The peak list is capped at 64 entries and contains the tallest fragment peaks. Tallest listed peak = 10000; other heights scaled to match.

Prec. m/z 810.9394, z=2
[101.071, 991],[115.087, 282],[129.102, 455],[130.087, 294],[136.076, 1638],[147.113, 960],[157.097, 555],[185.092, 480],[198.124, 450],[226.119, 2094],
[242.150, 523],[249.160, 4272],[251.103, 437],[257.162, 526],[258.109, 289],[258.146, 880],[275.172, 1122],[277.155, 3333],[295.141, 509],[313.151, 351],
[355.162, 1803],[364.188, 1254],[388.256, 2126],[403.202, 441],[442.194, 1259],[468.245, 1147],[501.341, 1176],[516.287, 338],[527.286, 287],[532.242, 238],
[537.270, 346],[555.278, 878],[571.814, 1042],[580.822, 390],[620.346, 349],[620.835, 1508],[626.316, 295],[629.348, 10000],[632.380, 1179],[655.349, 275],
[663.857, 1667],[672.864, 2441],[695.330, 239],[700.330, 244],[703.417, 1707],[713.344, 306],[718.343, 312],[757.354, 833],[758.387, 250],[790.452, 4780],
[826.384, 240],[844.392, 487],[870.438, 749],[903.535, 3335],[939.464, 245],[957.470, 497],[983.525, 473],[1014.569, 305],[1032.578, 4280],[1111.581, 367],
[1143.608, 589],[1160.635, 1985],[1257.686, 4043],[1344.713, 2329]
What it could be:
* LYSPQELSAMILQK	0.99
Modified residues: none
Theoretical neutral mass: 1619.8593 Da
Error: +3.1 ppm
Explained intensity: 92%
Backbone bonds with an ion: 12 of 13
Taxon: Cellulophaga lytica
Neutral mass: 1619.864 Da
Order not shown by the fragments: L1-Y2
Ion assignments:
629.348  y11 2+
790.452  y7
1032.578  y9
249.160  a2
1257.686  y11
903.535  y8
277.155  b2
672.864  y12 2+
1344.713  y12
388.256  y3
226.119  internal PQ
1160.635  y10
355.162  internal PQE
703.417  y6
663.857  y12-H2O 2+
136.076  Y immonium
620.835  y11-NH3 2+
442.194  internal SPQE
364.188  b3
632.380  y5
501.341  y4
468.245  internal PQEL
275.172  y2
571.814  y10-H2O 2+
101.071  Q immonium
147.113  y1
258.146  y2-NH3
555.278  internal PQELS
1143.608  y10-NH3
157.097  internal SP-CO
257.162  y2-H2O
242.150  internal LQ
295.141  internal SPQ-H2O
185.092  internal SP
129.102  y1-H2O
198.124  internal PQ-CO
403.202  internal LSAM
251.103  internal YS
580.822  y10 2+
313.151  internal SPQ
620.346  y11-H2O 2+
718.343  b6
1014.569  y9-H2O
626.316  internal PQELSA
130.087  y1-NH3
258.109  internal QE
700.330  b6-H2O

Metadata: The study covers Cellulophaga lytica and Pseudosulfitobacter pseudonitzschiae. Recorded for this sample: material: cells from agar colonies; medium: RMAR agar (1.2% agar). The proteins had been digested by trypsin. Acquired on Orbitrap Exploris 480 with HCD.